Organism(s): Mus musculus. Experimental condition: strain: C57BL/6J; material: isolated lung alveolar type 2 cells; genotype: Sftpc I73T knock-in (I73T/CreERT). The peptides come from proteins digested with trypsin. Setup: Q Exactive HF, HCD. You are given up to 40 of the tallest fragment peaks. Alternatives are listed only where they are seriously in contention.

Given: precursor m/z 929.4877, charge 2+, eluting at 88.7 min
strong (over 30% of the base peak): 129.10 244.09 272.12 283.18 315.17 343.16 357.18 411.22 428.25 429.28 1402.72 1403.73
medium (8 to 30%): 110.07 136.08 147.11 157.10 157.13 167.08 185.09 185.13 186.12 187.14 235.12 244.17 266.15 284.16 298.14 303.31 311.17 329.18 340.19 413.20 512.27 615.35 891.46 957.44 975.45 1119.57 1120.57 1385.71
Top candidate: VGDAIPSVEVFEGEPGKK (almost certain)
Mods: none | Error: +4.8 ppm | Explained intensity: 61% | Bonds covered: 9 of 17 | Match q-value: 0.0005 | Protein match: Peroxiredoxin-5, mitochondrial (Prdx5, P99029) | Protein positions: 54-71 | Protein's organism: Mus musculus | Precursor neutral mass: 1856.961 Da
Interpreted peaks: a2+ (129.10) | y1+ (147.11) | b2+ (157.10) | internal GDA (244.09) | internal PSV-H2O (266.15) | b3+ (272.12) | internal PGK (283.18) | internal PSV (284.16) | a4+ (315.17) | b4+ (343.16) | internal GDAI (357.18) | internal PSVE (413.20) | y4+ (429.28) | internal PSVEV (512.27) | y6+ (615.35) | y8+ (891.46) | y10+ (1119.57) | y10+ iso1 (1120.57) | y13+ (1402.72)